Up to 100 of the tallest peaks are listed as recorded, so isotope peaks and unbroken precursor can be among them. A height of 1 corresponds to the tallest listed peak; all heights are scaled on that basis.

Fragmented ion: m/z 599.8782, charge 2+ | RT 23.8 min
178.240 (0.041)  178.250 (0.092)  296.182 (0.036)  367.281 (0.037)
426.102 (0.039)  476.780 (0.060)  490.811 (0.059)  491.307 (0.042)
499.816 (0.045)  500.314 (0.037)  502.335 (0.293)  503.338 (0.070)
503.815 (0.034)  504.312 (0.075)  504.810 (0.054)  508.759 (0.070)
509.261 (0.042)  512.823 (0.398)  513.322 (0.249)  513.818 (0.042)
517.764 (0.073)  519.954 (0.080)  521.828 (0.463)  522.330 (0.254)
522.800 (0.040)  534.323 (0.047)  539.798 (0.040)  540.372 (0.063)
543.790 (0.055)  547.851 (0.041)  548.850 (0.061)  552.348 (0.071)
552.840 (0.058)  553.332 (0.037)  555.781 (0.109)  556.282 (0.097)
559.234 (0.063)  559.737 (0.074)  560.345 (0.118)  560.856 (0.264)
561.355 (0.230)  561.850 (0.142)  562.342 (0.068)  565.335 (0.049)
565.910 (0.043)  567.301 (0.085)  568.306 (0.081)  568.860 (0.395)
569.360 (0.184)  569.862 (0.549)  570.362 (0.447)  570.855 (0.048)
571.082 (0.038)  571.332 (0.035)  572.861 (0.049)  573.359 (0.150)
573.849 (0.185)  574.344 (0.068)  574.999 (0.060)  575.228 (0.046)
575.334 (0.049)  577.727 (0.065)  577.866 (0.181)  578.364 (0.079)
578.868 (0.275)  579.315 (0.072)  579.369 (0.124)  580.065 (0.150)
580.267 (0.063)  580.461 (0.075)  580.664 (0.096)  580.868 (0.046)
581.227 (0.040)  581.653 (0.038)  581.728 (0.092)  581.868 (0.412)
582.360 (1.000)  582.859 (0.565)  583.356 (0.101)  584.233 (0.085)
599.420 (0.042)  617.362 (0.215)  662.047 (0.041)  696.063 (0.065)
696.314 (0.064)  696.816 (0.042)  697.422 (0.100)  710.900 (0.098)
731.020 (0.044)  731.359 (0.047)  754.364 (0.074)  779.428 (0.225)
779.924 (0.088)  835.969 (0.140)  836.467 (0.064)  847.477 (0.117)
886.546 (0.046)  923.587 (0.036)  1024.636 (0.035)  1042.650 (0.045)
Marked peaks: 521.828 y8^2, 512.823 b8^2, 502.335 y4, 522.330 y8^2 iso1, 513.322 b8^2 iso1, 617.362 y5, 697.422 b5, 504.312 b8-NH3^2, 503.338 y4 iso1, 504.810 b8-NH3^2 iso1, 886.546 y7, 1042.650 y8, 296.182 b2-NH3, 923.587 b7, 1024.636 b8, 503.815 b8-H2O^2
Potential peptides: {"RRLRDLLTR": "99%"}
Explained intensity: 20% | Source protein: Delta(3,5)-Delta(2,4)-dienoyl-CoA isomerase, mitochondrial (ECH1, Q13011) | Location: 9-17 | Taxon: Homo sapiens | Measured neutral mass: 1197.742 Da | Stretches of unproven order: L3-R4

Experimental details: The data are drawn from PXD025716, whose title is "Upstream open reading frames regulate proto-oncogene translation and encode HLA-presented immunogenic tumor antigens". organism=Homo sapiens. Experimental condition: material: CD34-enriched hematopoietic progenitor cells from mobilized blood; clinical group: benign (no hematological malignancy); extract: HLA class I peptides (W6/32 immunoaffinity); method: nano-LC-MS/MS, Orbitrap Fusion Lumos, CID, positive. No protease was used to prepare these peptides. Fragmented by CID.